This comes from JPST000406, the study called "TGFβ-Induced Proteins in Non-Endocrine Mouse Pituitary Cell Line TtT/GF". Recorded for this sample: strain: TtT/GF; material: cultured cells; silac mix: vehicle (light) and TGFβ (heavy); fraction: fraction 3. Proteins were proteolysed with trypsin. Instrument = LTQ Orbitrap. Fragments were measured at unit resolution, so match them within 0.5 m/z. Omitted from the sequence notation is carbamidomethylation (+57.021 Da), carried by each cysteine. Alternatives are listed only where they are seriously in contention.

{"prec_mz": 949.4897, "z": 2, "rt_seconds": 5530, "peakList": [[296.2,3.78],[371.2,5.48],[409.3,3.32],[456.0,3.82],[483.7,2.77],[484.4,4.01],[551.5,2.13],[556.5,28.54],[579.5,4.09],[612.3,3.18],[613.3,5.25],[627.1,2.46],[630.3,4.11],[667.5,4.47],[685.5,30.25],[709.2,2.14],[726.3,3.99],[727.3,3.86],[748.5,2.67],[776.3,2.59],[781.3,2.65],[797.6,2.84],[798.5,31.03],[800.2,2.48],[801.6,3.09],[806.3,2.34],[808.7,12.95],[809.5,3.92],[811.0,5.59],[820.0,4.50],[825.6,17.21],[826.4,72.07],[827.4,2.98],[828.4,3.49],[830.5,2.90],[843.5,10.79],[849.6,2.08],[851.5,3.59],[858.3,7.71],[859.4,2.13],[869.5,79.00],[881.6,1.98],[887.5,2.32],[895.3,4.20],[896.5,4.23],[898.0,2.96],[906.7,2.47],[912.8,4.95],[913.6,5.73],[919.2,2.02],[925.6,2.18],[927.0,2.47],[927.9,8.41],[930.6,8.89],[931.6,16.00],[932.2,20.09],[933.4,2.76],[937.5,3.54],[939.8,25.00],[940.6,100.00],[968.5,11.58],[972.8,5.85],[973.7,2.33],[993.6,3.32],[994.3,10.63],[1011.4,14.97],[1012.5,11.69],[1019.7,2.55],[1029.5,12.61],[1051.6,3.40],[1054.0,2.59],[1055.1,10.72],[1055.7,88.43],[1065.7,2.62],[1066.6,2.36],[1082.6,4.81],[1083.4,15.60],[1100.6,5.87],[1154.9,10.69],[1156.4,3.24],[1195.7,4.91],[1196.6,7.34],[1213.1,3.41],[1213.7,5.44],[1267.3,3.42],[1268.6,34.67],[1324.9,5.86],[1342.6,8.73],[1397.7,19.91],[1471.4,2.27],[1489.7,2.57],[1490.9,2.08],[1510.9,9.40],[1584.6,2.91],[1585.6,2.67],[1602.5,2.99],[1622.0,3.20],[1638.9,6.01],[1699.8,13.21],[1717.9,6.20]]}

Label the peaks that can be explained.
296.2 is y2, 409.3 is y3, 556.5 is y4, 685.5 is y5, 798.5 is y6, 869.5 is y7, 968.5 is y8, 1055.7 is y9, 1154.9 is y10, 1268.6 is y11, 1397.7 is y12, 1510.9 is y13, 1638.9 is y14, 820.0 is y14++, 630.3 is b5, 843.5 is b7, 930.6 is b8, 1029.5 is b9, 1100.6 is b10, 1213.7 is b11, 1342.6 is b12, 1489.7 is b13, 1717.9 is b15, 667.5 is y5-H2O, 851.5 is y7-H2O, 371.2 is b3-NH3, 484.4 is b4-NH3, 612.3 is b5-H2O, 613.3 is b5-NH3, 726.3 is b6-H2O, 825.6 is b7-H2O, 826.4 is b7-NH3, 1011.4 is b9-H2O, 1082.6 is b10-H2O, 1083.4 is b10-NH3, 1195.7 is b11-H2O, 1196.6 is b11-NH3, 1699.8 is b15-H2O, 940.6 is p-H2O++, 827.4 is b7-NH3 isotope

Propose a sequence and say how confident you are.
QMQLENVSVALEFLDR(+6.02) (prob. 0.99)

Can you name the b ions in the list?
b5, b7, b8, b9, b10, b11, b12, b13 and b15.

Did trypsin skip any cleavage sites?
None present.

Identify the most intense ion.
You are looking at p-H2O++ at m/z 940.6, which corresponds to the whole peptide after loss of water.

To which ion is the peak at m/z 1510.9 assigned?
m/z 1510.9: y13, the last 13 residues (LENVSVALEFLDR), charge 1+.